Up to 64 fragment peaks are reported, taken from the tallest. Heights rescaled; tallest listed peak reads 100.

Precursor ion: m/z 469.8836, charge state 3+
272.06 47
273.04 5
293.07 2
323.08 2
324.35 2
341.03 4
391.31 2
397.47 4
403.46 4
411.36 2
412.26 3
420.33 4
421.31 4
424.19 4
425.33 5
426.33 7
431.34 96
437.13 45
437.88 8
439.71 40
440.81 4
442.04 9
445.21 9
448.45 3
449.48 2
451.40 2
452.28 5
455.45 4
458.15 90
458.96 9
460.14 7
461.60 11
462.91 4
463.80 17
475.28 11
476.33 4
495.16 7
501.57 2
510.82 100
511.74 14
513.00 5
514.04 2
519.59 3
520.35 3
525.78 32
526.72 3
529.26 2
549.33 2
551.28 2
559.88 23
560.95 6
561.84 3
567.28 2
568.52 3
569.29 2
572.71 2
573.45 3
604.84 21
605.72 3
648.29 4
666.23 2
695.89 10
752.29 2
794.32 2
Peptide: QASATAPGRES[Phospho]PR [0.99]
Elemental formula: C53H91N20O23P; Calculated mass: 1406.6304 Da; Precursor error: -1.0 ppm; Matched intensity: 29%; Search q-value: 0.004; From protein: Protein bassoon (Bsn, O88737); Location: 95-107; Stretches of unproven order: Q1-A2, S3-A4, P7-S11, P12-R13
Marked peaks: 272.06 [y2] | 437.13 [p-H3PO4^3] | 439.71 [y7^2] | 525.78 [y9^2] | 559.88 [b11-H2O^2] | 604.84 [y11^2] | 475.28 [y8^2]

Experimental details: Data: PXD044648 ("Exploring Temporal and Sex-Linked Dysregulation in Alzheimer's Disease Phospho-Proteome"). Organism: Mus musculus. The sample: material: hippocampus; time: 9 months of age; extract: TiO2-enriched phosphopeptides. The protease used was trypsin. The instrument in this experiment was LTQ Orbitrap Elite; ions were fragmented by CID. MS2 resolution: low (0.5 m/z tolerance).